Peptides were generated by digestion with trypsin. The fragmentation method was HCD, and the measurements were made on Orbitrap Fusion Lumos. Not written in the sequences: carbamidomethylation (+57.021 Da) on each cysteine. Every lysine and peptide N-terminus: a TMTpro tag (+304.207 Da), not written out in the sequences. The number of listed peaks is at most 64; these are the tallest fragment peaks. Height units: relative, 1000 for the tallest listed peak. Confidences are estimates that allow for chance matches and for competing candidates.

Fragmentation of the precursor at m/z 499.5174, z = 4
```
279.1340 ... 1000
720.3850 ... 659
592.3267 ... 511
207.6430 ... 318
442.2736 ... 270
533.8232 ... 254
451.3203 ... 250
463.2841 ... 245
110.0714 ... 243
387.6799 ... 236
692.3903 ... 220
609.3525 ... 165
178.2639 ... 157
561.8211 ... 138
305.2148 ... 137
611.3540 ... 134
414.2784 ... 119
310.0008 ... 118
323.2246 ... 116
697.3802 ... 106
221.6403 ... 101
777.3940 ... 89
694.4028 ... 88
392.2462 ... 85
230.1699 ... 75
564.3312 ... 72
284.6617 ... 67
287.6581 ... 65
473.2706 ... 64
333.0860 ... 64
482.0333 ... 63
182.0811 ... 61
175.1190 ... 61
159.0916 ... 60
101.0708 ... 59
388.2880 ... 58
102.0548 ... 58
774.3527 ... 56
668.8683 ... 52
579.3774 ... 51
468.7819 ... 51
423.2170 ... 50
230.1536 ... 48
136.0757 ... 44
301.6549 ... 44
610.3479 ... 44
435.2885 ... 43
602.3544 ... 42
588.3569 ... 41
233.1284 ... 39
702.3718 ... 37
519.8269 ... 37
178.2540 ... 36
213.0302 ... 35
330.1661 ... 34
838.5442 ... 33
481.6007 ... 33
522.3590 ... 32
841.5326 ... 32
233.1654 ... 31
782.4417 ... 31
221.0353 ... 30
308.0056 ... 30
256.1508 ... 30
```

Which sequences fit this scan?
1) HCGDVWNTNKR [99%]

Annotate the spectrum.
mz,ion
110.0714,imm. H
159.0916,imm. W
175.1190,y1
221.6403,b1(2+)
301.6549,b2(2+)
305.2148,whole tag
330.1661,b3(2+)
333.0860,internal CGD
387.6799,b4(2+)
414.2784,a1
442.2736,b1
468.7819,y5(2+)
561.8211,y6(2+)
602.3544,y7-H2O(2+)
611.3540,y7(2+)
668.8683,y8(2+)
697.3802,y9(2+)
774.3527,b4
777.3940,y10(2+)

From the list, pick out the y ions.
y1, y5, y6, y7, y8, y9 and y10.

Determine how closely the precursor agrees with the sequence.
A theoretical m/z of 499.5173 puts the error at +0.2 ppm.